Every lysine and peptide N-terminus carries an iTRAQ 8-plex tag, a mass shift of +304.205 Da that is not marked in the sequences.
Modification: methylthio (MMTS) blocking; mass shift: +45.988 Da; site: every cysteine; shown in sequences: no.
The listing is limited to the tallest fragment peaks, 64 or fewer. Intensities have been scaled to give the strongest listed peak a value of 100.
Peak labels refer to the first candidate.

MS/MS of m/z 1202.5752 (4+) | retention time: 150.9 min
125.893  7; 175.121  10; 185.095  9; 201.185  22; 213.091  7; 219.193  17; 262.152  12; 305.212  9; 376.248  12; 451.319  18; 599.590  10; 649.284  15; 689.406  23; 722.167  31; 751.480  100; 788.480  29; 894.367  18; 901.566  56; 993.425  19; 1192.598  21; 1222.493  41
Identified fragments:
175.121: y1
262.152: y2
649.284: y5
894.367: y7
993.425: y8
1222.493: y10
376.248: b1
689.406: b4
788.480: b5
901.566: b6
751.480: b9(2+)
305.212: tag ion
Peptide call: ALEAVLPAKPSSQLTDM[Oxidation]ELDECEETTLNDVNMEEESR 90%
PTMs: oxidation on M17
Formula: C185[13C]14H328N50[15N]2O76S4
Backbone bonds with an ion: 11 of 36
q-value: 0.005
Protein match: Uncharacterized protein (LLUT_LOCUS30002, A0AAV1Y4M8)
Location: 354-390
Precursor neutral mass: 4806.272 Da
Order taken from the database: L2-A4, P7-K9, P10-L27, N28-D29, N31-M32

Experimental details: The study covers Lupinus albus and Lupinus mutabilis. Experimental condition: material: embryonic axes; time: 96 h in vitro culture; medium: Heller medium. Digested with trypsin. The mass spectrometer used for acquisition was Q Exactive.